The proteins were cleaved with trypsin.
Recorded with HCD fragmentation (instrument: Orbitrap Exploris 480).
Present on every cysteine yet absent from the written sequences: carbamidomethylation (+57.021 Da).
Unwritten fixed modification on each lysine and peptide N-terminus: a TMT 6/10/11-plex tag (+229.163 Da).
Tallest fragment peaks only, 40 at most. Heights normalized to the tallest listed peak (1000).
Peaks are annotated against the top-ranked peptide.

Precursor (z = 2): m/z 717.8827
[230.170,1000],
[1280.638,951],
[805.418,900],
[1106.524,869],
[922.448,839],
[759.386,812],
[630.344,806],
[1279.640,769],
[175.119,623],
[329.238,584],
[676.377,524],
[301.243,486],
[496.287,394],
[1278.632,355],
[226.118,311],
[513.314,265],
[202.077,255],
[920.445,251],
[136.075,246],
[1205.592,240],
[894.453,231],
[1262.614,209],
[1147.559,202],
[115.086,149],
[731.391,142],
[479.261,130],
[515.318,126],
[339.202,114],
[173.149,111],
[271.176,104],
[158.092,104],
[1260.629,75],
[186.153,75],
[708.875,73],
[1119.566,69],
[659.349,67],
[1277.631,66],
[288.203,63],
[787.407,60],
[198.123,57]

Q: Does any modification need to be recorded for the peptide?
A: None to report.

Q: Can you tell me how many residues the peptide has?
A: A total of 9 residues.

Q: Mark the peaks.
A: 175.119: y1 +R, 288.203: y2 +L, 513.314: y4 +PQ, 676.377: y5 +Y, 805.418: y6 +E, 920.445: y7 +D, 1106.524: y8 +W, 329.238: b1 +V, 515.318: b2 +W, 630.344: b3 +D, 759.386: b4 +E, 922.448: b5 +Y, 1147.559: b7 +PQ, 158.092: y1-NH3, 271.176: y2-NH3, 496.287: y4-NH3, 659.349: y5-NH3, 787.407: y6-H2O, 301.243: a1, 731.391: a4, 894.453: a5, 1119.566: a7, 708.875: p-H2O++, 198.123: int. PQ-CO, 226.118: int. PQ, 339.202: int. PQL, 136.075: immonium Y, 230.170: whole tag

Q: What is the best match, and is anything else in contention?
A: VWDEYPQLR (prob. 99%)

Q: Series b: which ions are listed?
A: b1, b2, b3, b4, b5 and b7.

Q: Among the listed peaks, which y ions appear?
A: y1, y2, y4, y5, y6, y7 and y8.